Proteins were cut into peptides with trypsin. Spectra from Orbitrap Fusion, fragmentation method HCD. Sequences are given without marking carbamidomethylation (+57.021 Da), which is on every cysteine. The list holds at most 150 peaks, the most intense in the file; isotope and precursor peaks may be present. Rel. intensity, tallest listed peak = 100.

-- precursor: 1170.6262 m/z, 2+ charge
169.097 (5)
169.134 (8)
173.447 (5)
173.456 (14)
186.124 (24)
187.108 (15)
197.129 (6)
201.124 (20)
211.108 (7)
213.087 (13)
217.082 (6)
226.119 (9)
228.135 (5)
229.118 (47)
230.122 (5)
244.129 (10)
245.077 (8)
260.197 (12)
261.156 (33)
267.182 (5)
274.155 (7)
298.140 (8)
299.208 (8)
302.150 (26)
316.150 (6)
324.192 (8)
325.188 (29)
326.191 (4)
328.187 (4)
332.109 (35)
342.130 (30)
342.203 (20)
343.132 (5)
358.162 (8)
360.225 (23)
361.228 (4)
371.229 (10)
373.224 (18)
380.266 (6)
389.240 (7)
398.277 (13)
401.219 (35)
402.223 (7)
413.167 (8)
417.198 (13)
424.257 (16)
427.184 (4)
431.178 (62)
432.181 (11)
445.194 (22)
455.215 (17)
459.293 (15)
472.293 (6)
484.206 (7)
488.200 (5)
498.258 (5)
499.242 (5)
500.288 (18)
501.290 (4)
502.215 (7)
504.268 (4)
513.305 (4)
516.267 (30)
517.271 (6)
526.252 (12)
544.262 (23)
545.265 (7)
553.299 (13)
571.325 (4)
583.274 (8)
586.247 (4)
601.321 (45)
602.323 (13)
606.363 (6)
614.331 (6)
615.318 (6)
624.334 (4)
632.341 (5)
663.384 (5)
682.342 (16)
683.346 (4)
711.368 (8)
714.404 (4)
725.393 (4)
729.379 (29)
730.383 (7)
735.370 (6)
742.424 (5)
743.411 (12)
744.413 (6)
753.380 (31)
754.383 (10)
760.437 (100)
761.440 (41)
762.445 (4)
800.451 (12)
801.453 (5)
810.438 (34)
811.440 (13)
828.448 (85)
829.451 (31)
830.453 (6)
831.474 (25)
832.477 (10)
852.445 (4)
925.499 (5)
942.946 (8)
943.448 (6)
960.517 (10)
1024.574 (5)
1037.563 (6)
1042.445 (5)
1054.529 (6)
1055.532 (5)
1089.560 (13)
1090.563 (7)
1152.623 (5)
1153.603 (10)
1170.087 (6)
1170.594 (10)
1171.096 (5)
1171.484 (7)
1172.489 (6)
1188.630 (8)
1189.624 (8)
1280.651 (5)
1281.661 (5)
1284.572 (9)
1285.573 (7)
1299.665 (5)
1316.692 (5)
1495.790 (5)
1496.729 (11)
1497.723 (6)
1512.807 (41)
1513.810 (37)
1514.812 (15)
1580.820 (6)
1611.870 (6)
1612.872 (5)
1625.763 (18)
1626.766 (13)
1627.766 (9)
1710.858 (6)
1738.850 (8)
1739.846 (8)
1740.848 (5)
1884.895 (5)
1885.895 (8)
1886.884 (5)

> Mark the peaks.
- 261.156: y2
- 360.225: y3
- 459.293: y4
- 606.363: y5
- 663.384: y6
- 760.437: y7
- 831.474: y8
- 960.517: y9
- 1089.560: y10
- 1188.630: y11
- 1316.692: y12
- 1512.807: y14
- 1611.870: y15
- 187.108: b2
- 316.150: b3
- 431.178: b4
- 544.262: b5
- 729.379: b7
- 828.448: b8
- 925.499: b9
- 1024.574: b10
- 1152.623: b11
- 1580.820: b15
- 244.129: y2-NH3
- 743.411: y7-NH3
- 1299.665: y12-NH3
- 1495.790: y14-NH3
- 169.097: b2-H2O
- 298.140: b3-H2O
- 413.167: b4-H2O
- 526.252: b5-H2O
- 583.274: b6-H2O
- 711.368: b7-H2O
- 810.438: b8-H2O
- 516.267: a5
- 800.451: a8
- 169.134: internal VP-CO
- 186.124: internal GK
- 197.129: internal VP
- 217.082: internal SE
- 226.119: internal APG
- 228.135: internal VQ
- 245.077: internal ED
- 299.208: internal IGK
- 302.150: internal PGF
- 325.188: internal PVQ
- 332.109: internal SED
- 358.162: internal EDI
- 398.277: internal IGKV
- 401.219: internal PGFV
- 424.257: internal VPVQ
- 427.184: internal EEAP
- 445.194: internal SEDI
- 500.288: internal PGFVV
- 553.299: internal PVQVE
- 614.331: internal PGFVVN
- 682.342: internal PVQVEE
- 326.191: internal PVQ iso1
- 361.228: y3 iso1
- 402.223: internal PGFV iso1
- 432.181: b4 iso1
- 501.290: internal PGFVV iso1
- 517.271: a5 iso1
- 545.265: b5 iso1
- 683.346: internal PVQVEE iso1
- 730.383: b7 iso1
- 744.413: y7-NH3 iso1
- 761.440: y7 iso1
- 762.445: y7 iso2
- 801.453: a8 iso1
- 811.440: b8-H2O iso1
- 829.451: b8 iso1
- 830.453: b8 iso2
- 832.477: y8 iso1
- 1090.563: y10 iso1
- 1189.624: y11 iso1
- 1513.810: y14 iso1
- 1514.812: y14 iso2
- 1612.872: y15 iso1

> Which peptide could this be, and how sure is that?
#1 VSEDIGKVPVQVEEAPGFVVNK	99%
Probable second peptide in the scan: EVILPEDNRVDTDEIPDELK [z=2] - b2 229.118, y2 260.197, b3 342.203, y3 389.240, y4 504.268, y5 601.321, y6 714.404, b11 1280.651, b13 1496.729, b14 1625.763, b15 1738.850, y16 1884.895